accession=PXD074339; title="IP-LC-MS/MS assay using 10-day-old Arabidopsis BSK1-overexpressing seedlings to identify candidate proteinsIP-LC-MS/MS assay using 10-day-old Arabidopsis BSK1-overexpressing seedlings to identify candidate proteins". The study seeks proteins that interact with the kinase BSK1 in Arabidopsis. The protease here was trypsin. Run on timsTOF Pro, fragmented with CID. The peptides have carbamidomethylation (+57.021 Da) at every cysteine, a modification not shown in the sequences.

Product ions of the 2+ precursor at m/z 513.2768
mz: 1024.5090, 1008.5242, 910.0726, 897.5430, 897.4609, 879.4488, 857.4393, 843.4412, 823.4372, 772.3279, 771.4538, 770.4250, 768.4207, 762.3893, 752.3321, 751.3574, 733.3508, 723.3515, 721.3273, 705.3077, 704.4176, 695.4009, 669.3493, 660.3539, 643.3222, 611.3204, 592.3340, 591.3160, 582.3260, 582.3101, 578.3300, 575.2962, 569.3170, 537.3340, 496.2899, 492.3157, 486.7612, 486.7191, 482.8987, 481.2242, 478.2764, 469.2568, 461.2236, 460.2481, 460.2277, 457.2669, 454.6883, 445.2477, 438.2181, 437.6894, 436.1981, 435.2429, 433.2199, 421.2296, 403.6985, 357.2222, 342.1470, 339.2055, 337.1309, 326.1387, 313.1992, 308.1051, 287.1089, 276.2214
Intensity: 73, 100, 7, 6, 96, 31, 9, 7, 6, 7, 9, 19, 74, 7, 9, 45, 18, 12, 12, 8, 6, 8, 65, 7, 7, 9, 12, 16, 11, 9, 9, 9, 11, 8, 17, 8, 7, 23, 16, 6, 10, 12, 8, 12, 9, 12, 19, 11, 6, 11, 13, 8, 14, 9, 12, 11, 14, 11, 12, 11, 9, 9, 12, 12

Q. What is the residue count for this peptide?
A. Number of residues: 8.

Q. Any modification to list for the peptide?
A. None.

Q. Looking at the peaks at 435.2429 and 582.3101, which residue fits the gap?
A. That is a gap of 147.0672, so it matches phenylalanine (F) (residue mass 147.0684).

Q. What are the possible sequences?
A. KEVSFCKK
Confidence in the match: very high

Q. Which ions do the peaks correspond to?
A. b3-H2O = 339.2055, b3 = 357.2222, y3 = 435.2429, y4 = 582.3101, b5 = 591.3160, y5 = 669.3493, b6-H2O = 733.3508, b6 = 751.3574, y6 = 768.4207, b7 = 879.4488, y7 = 897.4609

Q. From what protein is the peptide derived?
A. Cytosolic Fe-S cluster assembly factor NBP35 (NBP35, Q8H1Q2), residues 215 to 222.

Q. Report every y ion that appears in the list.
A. y3, y4, y5, y6 and y7.

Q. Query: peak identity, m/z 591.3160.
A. m/z 591.3160 is due to b5, that is, the first 5 residues (KEVSF), charge 1+.